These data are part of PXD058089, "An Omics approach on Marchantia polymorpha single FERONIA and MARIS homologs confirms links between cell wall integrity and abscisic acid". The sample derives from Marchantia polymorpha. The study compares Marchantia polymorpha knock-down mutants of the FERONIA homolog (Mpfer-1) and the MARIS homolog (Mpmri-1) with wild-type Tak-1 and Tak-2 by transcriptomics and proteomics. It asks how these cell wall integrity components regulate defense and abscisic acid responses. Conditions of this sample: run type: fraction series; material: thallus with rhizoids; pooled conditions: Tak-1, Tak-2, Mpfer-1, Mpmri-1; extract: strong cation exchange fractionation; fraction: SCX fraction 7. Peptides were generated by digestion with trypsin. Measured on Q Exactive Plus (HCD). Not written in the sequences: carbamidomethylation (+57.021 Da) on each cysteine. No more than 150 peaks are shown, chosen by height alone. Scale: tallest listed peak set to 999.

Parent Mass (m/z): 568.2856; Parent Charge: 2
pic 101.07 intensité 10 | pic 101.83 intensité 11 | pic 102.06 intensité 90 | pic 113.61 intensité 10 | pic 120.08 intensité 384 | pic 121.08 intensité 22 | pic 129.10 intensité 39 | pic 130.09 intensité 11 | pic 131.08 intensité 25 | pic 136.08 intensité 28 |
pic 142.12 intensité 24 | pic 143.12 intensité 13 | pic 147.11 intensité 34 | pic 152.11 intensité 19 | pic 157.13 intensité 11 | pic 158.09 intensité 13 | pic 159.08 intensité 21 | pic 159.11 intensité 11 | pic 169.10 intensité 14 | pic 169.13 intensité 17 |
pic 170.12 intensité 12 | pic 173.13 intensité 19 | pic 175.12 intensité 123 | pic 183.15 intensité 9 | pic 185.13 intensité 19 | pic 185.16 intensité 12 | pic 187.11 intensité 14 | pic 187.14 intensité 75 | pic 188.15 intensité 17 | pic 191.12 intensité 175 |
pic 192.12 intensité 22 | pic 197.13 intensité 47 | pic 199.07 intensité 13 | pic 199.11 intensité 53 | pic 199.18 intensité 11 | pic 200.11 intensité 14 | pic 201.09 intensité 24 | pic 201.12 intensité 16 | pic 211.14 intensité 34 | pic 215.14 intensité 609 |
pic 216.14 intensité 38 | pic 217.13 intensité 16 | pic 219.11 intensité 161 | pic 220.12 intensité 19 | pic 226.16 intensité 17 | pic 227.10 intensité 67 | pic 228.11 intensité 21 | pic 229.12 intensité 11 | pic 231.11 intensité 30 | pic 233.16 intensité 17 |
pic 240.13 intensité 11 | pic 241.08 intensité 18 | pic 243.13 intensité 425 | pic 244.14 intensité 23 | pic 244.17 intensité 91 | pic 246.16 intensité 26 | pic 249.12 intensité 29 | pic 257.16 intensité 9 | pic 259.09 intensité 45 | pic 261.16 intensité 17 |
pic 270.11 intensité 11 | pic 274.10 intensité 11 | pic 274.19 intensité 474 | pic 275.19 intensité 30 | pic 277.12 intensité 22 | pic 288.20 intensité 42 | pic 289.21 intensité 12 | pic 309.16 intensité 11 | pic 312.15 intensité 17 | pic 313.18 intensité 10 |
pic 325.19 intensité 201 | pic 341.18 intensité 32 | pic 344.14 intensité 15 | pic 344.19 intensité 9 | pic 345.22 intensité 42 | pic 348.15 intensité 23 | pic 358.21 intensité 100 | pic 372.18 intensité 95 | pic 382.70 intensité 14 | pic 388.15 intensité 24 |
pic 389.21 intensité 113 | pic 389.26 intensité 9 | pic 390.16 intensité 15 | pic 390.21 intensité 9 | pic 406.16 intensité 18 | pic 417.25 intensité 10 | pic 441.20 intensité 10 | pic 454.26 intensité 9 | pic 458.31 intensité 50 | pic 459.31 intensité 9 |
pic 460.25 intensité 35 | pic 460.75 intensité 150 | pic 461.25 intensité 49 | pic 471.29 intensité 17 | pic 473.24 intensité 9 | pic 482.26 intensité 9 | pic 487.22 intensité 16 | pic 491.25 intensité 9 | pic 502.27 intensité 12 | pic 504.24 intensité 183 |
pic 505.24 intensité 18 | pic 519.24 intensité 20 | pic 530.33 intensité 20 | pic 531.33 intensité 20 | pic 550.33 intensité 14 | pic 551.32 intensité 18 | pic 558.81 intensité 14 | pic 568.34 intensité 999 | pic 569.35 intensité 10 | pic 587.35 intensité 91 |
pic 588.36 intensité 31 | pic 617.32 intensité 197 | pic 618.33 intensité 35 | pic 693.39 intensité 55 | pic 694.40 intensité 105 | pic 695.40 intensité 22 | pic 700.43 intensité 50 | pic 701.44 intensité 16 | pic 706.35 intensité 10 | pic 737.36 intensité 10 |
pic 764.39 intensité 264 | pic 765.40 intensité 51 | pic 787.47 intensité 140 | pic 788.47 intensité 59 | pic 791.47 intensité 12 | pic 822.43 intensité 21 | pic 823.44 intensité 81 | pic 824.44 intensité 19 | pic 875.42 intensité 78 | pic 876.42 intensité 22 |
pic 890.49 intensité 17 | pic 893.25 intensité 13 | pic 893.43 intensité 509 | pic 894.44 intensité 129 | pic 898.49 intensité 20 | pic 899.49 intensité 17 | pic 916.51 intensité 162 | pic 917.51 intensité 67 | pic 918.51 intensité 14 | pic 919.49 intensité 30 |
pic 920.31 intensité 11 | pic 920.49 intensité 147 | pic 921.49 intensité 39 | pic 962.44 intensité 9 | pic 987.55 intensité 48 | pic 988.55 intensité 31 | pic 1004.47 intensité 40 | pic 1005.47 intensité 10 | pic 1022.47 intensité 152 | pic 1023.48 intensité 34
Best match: LEEFLDDVR
Reliability: high
Modified residues: none
Calculated monoisotopic mass: 1134.5557 Da
Error: +0.8 ppm
Bond coverage: 8 of 8
Species: Marchantia polymorpha
Precursor neutral mass: 1134.557 Da
Annotation: {"175.12": "y1", "274.19": "y2", "389.21": "y3", "504.24": "y4", "617.32": "y5", "309.16": "y5(2+)", "764.39": "y6", "382.70": "y6(2+)", "893.43": "y7", "1022.47": "y8", "243.13": "b2", "372.18": "b3", "519.24": "b4", "158.09": "y1-NH3", "257.16": "y2-NH3", "487.22": "y4-NH3", "875.42": "y7-H2O", "1004.47": "y8-H2O", "215.14": "a2", "491.25": "a4", "201.12": "int LD-CO", "229.12": "int LD", "233.16": "int FL-CO", "241.08": "int EE-H2O", "249.12": "int EF-CO", "259.09": "int EE", "261.16": "int FL", "277.12": "int EF", "344.14": "int LDD", "388.15": "int EEF-H2O", "406.16": "int EEF", "102.06": "E immonium", "120.08": "F immonium", "121.08": "F immonium iso1", "216.14": "a2 iso1", "244.14": "b2 iso1", "275.19": "y2 iso1", "505.24": "y4 iso1", "618.33": "y5 iso1", "765.40": "y6 iso1", "894.44": "y7 iso1", "1005.47": "y8-H2O iso1", "1023.48": "y8 iso1"}
Looks chimeric with: FAESLEIVAR (2+), giving b2 219.11, y2 246.16, y3 345.22, b3 348.15, y4 458.31, y5 587.35, y6 700.43, y7 787.47, y8 916.51, y9 987.55